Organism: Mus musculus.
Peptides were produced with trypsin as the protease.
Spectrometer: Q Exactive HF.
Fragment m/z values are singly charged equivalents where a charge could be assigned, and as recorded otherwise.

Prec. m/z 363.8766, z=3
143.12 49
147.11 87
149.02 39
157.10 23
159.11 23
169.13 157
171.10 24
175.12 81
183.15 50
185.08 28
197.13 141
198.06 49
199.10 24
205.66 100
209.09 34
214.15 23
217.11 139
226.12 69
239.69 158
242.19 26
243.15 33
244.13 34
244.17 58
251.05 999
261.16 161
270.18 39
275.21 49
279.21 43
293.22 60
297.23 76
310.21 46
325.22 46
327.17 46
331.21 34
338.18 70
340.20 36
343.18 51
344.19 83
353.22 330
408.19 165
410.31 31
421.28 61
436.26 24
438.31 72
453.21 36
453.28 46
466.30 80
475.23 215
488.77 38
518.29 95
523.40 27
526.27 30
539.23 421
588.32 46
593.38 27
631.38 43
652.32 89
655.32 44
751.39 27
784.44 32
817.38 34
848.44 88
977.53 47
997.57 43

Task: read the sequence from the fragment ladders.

Given a precursor m/z of 363.8766 and a charge of 3+, the neutral mass equals 1088.608 Da.

y series read C-terminus first; origin at water plus a proton (19.018):
y1 147.11: +128.09 = K
y2 261.16: +114.05 = N
y3 408.19: +147.03 = M(+15.99)
y4 539.23: +131.04 = M
y5 652.32: +113.09 = L/I
y6 751.39: +99.07 = V
y7 848.44: +97.05 = P
Going from the last y ion to the whole peptide (MH+): 241.18 = a gap that may be K + L/I (this step gives no order)

Reading from the N-terminal end, the b series starts at a proton (1.007):
b2 242.19: +241.18 = a gap that may be K + L/I (this step gives no order)
b4 438.31: +196.12 = a gap that may be P + V (this step gives no order)

Result: [gap 241.18]PVLMM(ox)NK, incomplete where a mass is shown. Read L as L or I.

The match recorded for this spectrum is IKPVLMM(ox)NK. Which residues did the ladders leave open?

IK weighs 241.179, for the gap of 241.18.
Whole peptide: calculated 1088.609 Da, measured 1088.608.

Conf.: very strong, 98%
Fragment ions:
m/z 147.11: y1
m/z 261.16: y2
m/z 408.19: y3
m/z 539.23: y4
m/z 652.32: y5
m/z 751.39: y6
m/z 848.44: y7
m/z 488.77: y8++
m/z 242.19: b2
m/z 438.31: b4
m/z 243.15: y2-H2O
m/z 244.13: y2-NH3
m/z 344.19: y3-CH4SO
m/z 475.23: y4-CH4SO
m/z 588.32: y5-CH4SO
m/z 784.44: y7-CH4SO
m/z 421.28: b4-NH3
m/z 410.31: a4
m/z 310.21: int. PVL
m/z 325.22: int. KPV